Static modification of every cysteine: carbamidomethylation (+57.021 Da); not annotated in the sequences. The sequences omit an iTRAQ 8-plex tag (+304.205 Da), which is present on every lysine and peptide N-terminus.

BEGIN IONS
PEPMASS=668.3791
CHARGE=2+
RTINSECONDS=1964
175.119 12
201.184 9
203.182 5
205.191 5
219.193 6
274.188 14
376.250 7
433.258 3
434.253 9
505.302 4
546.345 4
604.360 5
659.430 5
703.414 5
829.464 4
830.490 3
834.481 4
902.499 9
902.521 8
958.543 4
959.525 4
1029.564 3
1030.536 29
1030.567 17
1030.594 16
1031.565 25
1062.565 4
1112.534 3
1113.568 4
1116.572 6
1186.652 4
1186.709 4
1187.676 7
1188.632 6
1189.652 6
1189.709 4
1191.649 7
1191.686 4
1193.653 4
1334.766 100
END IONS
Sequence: EGLVMVEVR
Posterior probability: 90%
Next best: n/a
Molecular formula: C51[13C]7H102N15[15N]O17S; Calculated monoisotopic mass: 1334.7535 Da; Precursor mass error: -7.4 ppm; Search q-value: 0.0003; Protein match: Staphylococcal nuclease domain-containing protein (SND1, A0ABI7WSD9); Residues: 858-866; Order not shown by the fragments: G2-L3, V4-M5, V6-E7
Fragment matches:
* 175.119 = y_1
* 274.188 = y_2
* 902.521 = y_8
* 434.253 = b_1
* 604.360 = b_3
* 834.481 = b_5
* 1062.565 = b_7

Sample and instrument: The sample under study is from Felis catus. Sample details: time: 7 days post-infection. Digestion protease: trypsin. Mass spectrometer used: TripleTOF 5600.